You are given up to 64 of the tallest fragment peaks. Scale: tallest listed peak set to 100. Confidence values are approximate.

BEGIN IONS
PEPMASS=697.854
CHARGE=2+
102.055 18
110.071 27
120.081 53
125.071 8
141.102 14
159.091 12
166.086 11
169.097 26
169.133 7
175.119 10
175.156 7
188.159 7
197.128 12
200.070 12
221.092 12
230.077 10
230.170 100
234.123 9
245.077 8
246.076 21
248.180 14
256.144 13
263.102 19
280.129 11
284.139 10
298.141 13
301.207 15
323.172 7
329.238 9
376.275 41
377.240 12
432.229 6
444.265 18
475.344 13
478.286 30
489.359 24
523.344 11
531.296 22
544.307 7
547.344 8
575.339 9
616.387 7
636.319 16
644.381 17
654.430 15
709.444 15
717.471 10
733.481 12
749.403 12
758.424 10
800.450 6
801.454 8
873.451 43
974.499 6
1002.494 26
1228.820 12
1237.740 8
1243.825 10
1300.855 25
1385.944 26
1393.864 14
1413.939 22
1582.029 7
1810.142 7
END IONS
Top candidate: [+229.1629]-VDSLNDEINF - 0.99
Modified residues: a TMT 6/10/11-plex tag on the N-terminus
Elemental formula: C58[13C]4H96N13[15N]O22
Explained intensity: 36%
Bond coverage: 9 of 9
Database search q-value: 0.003
Source protein: Keratin, type II cytoskeletal 4 (KRT4, P19013)
Organism: Homo sapiens
Precursor neutral mass: 1393.693 Da
What each peak is: [(166.086, "y1"), (280.129, "y2"), (329.238, "b1"), (444.265, "b2"), (531.296, "b3"), (644.381, "b4"), (758.424, "b5"), (873.451, "b6"), (1002.494, "b7"), (263.102, "y2-NH3"), (616.387, "a4"), (974.499, "a7"), (102.055, "immonium E"), (120.081, "immonium F"), (230.170, "tag ion")]

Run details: The sample under study is from Homo sapiens. Conditions of this sample: material: esophageal biopsy; multiplexed: Barrett's esophagus, paired adjacent normal and non-Barrett's control biopsies. enzyme=trypsin. Recorded on Q Exactive HF-X. Processing: isotope clusters collapsed and converted to charge 1; other peaks left as measured.